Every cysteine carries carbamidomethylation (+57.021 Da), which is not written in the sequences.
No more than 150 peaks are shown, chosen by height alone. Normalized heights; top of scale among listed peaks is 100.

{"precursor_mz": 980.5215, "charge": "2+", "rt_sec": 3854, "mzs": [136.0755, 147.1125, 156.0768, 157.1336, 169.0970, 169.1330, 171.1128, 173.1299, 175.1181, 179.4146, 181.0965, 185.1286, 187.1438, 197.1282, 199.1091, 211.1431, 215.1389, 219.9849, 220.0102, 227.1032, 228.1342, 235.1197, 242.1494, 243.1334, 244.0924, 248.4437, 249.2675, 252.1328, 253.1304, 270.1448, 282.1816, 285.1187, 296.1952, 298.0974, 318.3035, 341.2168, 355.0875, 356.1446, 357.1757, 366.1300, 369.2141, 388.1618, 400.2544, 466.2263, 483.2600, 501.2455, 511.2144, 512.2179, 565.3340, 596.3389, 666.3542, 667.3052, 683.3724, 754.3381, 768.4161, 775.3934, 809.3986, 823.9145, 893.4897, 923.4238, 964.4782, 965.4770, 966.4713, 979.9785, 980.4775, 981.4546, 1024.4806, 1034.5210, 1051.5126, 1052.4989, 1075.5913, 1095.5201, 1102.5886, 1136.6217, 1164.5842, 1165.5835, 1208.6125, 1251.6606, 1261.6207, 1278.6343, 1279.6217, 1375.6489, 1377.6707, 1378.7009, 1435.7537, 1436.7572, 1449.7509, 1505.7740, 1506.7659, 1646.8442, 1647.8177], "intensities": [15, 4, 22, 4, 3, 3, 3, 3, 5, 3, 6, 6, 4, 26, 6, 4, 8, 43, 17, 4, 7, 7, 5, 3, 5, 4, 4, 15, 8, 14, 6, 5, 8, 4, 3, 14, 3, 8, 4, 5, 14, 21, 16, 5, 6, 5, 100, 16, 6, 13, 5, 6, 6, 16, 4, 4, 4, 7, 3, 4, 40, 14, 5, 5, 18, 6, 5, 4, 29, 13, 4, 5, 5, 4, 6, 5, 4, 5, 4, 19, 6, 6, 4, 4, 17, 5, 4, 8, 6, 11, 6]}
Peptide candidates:
* ITVPTAVNLSPISGVPEEH (prob. 99%)
Modified residues: none
Elemental formula: C87H142N22O29
Intensity explained: 53%
Backbone bonds with an ion: 12 of 18
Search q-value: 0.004
Protein match: NADH dehydrogenase [ubiquinone] iron-sulfur protein 4, mitochondrial (ND-18, Q9VWI0)
Neutral mass: 1959.028 Da
Termini: one end was not made by the enzyme
Residues the ladder does not order: I1-T2, T5-V7, P11-I12, G14-V15, P16-E17
Ion assignments:
156.08,y1
285.12,y2
511.21,y4
667.31,y6
754.34,y7
964.48,y9
1051.51,y10
1164.58,y11
1278.63,y12
775.39,y15^2
1646.84,y16
823.91,y16^2
215.14,b2
1261.62,y12-NH3
197.13,b2-H2O
296.20,b3-H2O
565.33,b6-H2O
187.14,a2
171.11,internal AV
181.10,internal PT-H2O
199.11,internal PT
211.14,internal PI
227.10,internal PE
228.13,internal NL
252.13,internal PTA-H2O
270.14,internal PTA
356.14,internal PEE
369.21,internal VPTA
483.26,internal PTAVN
596.34,internal PTAVNL
512.22,y4+i
965.48,y9+i
1165.58,y11+i

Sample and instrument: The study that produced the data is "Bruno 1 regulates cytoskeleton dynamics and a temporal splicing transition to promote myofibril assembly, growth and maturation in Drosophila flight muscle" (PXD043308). The sample material stems from Drosophila melanogaster. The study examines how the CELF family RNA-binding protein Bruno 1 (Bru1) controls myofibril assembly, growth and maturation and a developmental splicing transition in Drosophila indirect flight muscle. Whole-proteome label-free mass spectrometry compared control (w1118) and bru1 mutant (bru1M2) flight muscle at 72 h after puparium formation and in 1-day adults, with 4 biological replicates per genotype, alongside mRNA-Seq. Sample details: material: flight muscle. The digest was prepared with trypsin. The measurements used Q Exactive HF as the mass spectrometer and HCD for fragmentation.